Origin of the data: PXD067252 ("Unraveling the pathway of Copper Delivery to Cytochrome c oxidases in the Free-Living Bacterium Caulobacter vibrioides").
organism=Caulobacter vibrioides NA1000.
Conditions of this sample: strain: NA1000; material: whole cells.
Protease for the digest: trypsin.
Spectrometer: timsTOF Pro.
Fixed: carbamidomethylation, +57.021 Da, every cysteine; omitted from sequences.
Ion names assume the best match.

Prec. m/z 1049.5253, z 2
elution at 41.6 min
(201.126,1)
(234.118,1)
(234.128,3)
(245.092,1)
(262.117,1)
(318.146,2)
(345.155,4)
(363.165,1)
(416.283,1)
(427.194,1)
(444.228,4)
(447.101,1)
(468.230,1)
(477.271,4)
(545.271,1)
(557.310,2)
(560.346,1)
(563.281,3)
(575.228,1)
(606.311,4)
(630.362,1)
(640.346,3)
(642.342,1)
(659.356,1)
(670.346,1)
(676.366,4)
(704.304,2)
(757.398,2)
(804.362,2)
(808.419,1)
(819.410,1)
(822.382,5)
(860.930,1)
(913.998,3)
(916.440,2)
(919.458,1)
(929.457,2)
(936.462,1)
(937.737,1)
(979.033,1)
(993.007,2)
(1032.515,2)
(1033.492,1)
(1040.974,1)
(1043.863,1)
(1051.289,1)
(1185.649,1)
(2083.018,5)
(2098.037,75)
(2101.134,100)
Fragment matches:
2098.04  prec
822.38  y7
345.16  b3-H2O
606.31  y5
676.37  b6
444.23  b4-H2O
477.27  y4
563.28  b5
234.13  a2
704.30  y6-NH3
804.36  y7-H2O
1032.52  b9-NH3
545.27  b5-H2O
262.12  b2
245.09  b2-NH3
936.46  b8
363.17  b3
Putative peptide: NFTVTLEMINLTDEKDSK
Confidence: very likely, 90%
Competing matches: none
Modified residues: none | Formula: C90H148N22O33S | Monoisotopic mass: 2097.0300 Da | Error: +2.9 ppm | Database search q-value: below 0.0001 | From protein: TonB-dependent receptor (CCNA_00451, A0A0H3C3S0) | Taxon: Caulobacter vibrioides | Precursor neutral mass: 2097.036 Da | Order not shown by the fragments: N1-F2, V4-T5, E7-M8, I9-L11, T12-D13, K15-K18